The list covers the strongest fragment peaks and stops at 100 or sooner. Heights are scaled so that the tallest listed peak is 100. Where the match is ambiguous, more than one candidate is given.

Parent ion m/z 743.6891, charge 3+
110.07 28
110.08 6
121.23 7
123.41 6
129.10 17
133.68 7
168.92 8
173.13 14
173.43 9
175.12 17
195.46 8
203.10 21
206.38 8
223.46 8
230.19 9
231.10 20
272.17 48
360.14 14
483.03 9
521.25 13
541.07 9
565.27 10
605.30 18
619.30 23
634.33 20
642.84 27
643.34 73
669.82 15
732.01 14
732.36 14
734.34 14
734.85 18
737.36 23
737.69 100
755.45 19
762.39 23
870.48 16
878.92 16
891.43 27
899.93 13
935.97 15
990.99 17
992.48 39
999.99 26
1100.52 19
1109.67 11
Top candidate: TEELN[Deamidated]REVAGHTEQLQMSR
Probability correct: 0.90
Competing matches: none in contention
Calculated monoisotopic mass: 2228.0492 Da | Source protein: Keratin, type I cytoskeletal 19 (KRT19, P08727) | Residues: 275-293 | Protein's organism: Homo sapiens
Peak annotations: 110.07 imm H; 175.12 y1; 203.10 a2; 231.10 b2; 360.14 b3; 521.25 y4; 565.27 y9^2+; 619.30 b11^2+; 634.33 y5; 669.82 b12^2+; 734.34 b13^2+; 734.85 y13-NH3^2+; 737.69 prec-H2O^3+; 762.39 y6; 878.92 y15^2+; 891.43 y7; 990.99 y17-H2O^2+; 992.48 y8; 999.99 y17^2+; 1100.52 b10

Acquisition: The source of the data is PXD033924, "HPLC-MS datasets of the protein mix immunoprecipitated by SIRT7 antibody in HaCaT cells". Taxonomy: Homo sapiens. Recorded for this sample: strain: HaCaT; material: keratinocyte cell lysate; medium: DMEM with 10% fetal bovine serum. The sample was digested using trypsin. How were the spectra acquired? On Orbitrap Fusion, using HCD.